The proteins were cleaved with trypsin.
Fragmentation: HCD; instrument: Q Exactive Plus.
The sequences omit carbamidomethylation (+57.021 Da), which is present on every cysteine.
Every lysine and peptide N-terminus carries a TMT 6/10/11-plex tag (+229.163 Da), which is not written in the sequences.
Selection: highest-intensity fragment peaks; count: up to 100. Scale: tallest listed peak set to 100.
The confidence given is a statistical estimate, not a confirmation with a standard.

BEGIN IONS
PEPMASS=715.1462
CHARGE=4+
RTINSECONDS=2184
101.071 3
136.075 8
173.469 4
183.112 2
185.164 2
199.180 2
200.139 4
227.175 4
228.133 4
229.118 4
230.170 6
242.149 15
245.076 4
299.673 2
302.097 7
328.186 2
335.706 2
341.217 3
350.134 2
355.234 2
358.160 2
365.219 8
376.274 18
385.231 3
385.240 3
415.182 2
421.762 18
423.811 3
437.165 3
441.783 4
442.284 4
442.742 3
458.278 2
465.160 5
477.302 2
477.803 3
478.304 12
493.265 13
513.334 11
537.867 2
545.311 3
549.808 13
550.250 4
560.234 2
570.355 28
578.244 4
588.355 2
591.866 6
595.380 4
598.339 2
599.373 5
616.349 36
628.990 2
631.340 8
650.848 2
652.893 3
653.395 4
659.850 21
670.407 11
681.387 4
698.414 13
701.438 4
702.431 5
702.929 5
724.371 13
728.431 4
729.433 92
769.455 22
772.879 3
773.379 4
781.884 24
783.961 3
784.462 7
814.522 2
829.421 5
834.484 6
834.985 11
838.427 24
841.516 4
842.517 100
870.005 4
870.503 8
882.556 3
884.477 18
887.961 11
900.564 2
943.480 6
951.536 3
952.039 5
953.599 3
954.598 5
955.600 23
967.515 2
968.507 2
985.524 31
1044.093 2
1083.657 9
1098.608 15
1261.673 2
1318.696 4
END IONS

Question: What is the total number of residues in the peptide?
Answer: Residue count: 22.

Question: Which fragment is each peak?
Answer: 376.274 = y1 +K, 513.334 = y2 +H, 570.355 = y3 +G, 698.414 = y4 +Q, 769.455 = y5 +A, 385.231 = y5^2, 884.477 = y6 +D, 442.742 = y6^2, 985.524 = y7 +T, 493.265 = y7^2, 1098.608 = y8 +L, 549.808 = y8^2, 1261.673 = y9 +Y, 631.340 = y9^2, 1318.696 = y10 +G, 659.850 = y10^2, 724.371 = y11^2 +E, 781.884 = y12^2 +D, 838.427 = y13^2 +L, 887.961 = y14^2 +V, 458.278 = b2 +DI, 545.311 = b3 +S, 616.349 = b4 +A, 729.433 = b5 +L, 842.517 = b6 +L, 955.600 = b7 +L, 1083.657 = b8 +Q, 681.387 = y4-17, 967.515 = y7-18, 968.507 = y7-17, 650.848 = y10-18^2, 772.879 = y12-18^2, 773.379 = y12-17^2, 829.421 = y13-18^2, 943.480 = y15-17^2, 598.339 = b4-18, 588.355 = a4, 701.438 = a5, 814.522 = a6, 199.180 = int LL-28, 200.139 = int QV-28, 227.175 = int LL, 228.133 = int QV, 229.118 = int LD, 242.149 = int LQ, 245.076 = int DE, 302.097 = int DEG, 328.186 = int VLD, 341.217 = int LQV, 350.134 = int EGY, 355.234 = int LLQ, 358.160 = int LDE, 415.182 = int LDEG, 465.160 = int DEGY, 101.071 = immonium Q, 136.075 = immonium Y, 230.170 = cleaved tag

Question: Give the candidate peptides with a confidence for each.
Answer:
  DISALLLQVLDEGYLTDAQGHK - near certain, 99%

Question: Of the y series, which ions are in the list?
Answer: y1, y2, y3, y4, y5, y6, y7, y8, y9, y10, y11, y12, y13 and y14.

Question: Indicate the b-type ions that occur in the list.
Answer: b2, b3, b4, b5, b6, b7 and b8.

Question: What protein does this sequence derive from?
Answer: Putative heat shock protein (CTHT_0058070, G0SCQ6, Chaetomium thermophilum), residues 605 to 626.

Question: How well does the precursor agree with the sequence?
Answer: Error -2.9 ppm vs. calculated m/z 715.1482.